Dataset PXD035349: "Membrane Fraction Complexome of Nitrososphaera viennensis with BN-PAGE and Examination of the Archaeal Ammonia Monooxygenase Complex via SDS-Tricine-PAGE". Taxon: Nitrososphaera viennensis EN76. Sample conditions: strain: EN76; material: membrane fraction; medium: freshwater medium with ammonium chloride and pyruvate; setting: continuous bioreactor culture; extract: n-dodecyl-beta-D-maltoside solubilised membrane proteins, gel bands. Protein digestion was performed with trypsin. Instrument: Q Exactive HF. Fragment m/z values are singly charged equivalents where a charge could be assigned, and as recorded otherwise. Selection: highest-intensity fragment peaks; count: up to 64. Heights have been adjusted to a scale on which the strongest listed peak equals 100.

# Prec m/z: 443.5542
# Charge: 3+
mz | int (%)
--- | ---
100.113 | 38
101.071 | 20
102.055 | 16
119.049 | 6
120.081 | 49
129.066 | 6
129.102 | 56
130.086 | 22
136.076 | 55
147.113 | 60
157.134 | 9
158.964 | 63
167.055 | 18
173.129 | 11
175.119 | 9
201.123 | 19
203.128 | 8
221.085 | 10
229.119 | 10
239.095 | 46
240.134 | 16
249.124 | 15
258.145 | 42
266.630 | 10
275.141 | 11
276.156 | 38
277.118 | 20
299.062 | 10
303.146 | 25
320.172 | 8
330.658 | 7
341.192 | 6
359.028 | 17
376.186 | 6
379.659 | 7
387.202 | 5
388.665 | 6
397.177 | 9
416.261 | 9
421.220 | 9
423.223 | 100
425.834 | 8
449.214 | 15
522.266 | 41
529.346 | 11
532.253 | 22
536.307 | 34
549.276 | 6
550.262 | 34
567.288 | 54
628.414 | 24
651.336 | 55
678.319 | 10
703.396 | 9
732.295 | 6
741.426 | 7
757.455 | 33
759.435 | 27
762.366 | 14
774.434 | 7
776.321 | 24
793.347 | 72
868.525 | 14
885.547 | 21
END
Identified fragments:
| m/z | ion |
|---|---|
| 423.223 | y3 |
| 793.347 | b6 |
| 147.113 | y1 |
| 129.102 | y1-H2O |
| 136.076 | imm Y |
| 651.336 | y5 |
| 120.081 | imm F |
| 258.145 | y2-H2O |
| 522.266 | a4 |
| 276.156 | y2 |
| 550.262 | b4 |
| 536.307 | y4 |
| 303.146 | b2-NH3 |
| 776.321 | b6-NH3 |
| 130.086 | y1-NH3 |
| 532.253 | b4-H2O |
| 101.071 | imm Q |
| 277.118 | internal FE |
| 201.123 | internal DI-CO |
| 102.055 | imm E |
| 449.214 | b3 |
| 249.124 | internal FE-CO |
| 762.366 | y6-NH3 |
| 678.319 | b5 |
| 229.119 | internal DI |
| 266.630 | b4-H2O++ |
| 397.177 | b6++ |
| 421.220 | a3 |
| 320.172 | b2 |
| 330.658 | b5-H2O++ |
| 388.665 | b6-NH3++ |
| 376.186 | internal DIF |
| 387.202 | internal RET |
Suggested sequence: YRETQDIFEK
Estimated probability: 99%
Calculated monoisotopic mass: 1327.6408 Da | Share of listed intensity explained: 64% | Bonds covered: 8 of 9 | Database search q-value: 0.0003 | From protein: Putative FeS cluster assembly protein sufD (sufD, A0A060HQN8) | Neutral mass: 1327.641 Da | Residues whose order the peaks leave open: Y1-R2